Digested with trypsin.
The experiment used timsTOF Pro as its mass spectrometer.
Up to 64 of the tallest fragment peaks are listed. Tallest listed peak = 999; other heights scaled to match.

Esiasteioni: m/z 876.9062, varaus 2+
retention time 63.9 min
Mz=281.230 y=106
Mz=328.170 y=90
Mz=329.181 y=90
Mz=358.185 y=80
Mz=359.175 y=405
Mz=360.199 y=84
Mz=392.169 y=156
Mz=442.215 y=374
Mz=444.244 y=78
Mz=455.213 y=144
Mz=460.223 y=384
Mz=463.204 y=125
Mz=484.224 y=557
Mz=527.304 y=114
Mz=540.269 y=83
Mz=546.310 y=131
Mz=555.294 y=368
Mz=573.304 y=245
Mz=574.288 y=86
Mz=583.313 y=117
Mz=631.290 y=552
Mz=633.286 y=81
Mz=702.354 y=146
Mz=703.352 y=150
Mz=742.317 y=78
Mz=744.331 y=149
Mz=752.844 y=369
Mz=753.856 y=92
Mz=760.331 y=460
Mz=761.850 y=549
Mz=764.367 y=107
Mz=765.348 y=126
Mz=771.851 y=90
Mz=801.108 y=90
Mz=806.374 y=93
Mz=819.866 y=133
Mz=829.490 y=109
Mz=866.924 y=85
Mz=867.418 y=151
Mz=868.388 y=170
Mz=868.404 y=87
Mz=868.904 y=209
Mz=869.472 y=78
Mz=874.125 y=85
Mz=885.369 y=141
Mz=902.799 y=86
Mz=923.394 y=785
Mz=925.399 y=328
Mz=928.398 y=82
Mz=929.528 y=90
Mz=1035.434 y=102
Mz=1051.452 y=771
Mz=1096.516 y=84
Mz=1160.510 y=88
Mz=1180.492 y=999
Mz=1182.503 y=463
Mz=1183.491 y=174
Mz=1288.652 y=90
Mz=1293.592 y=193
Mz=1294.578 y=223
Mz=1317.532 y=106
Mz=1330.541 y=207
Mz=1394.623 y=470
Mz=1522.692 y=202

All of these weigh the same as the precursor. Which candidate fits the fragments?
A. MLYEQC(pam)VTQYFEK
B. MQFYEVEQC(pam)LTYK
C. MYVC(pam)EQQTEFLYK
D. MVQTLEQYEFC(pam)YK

D fits best. b and y ions that find a matching peak: 0 for A, 0 for B, 2 for C and 14 for D.

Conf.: firm
Annotated peaks:
* 484.224 = y3
* 631.290 = y4
* 760.331 = y5
* 923.394 = y6
* 1051.452 = y7
* 1180.492 = y8
* 1293.592 = y9
* 1394.623 = y10
* 1522.692 = y11
* 761.850 = y11++
* 359.175 = b3
* 460.223 = b4
* 573.304 = b5
* 702.354 = b6
* 742.317 = y5-H2O
* 752.844 = y11-H2O++
* 442.215 = b4-H2O
* 555.294 = b5-H2O
* 868.388 = prec-NH3++
* 329.181 = int VQT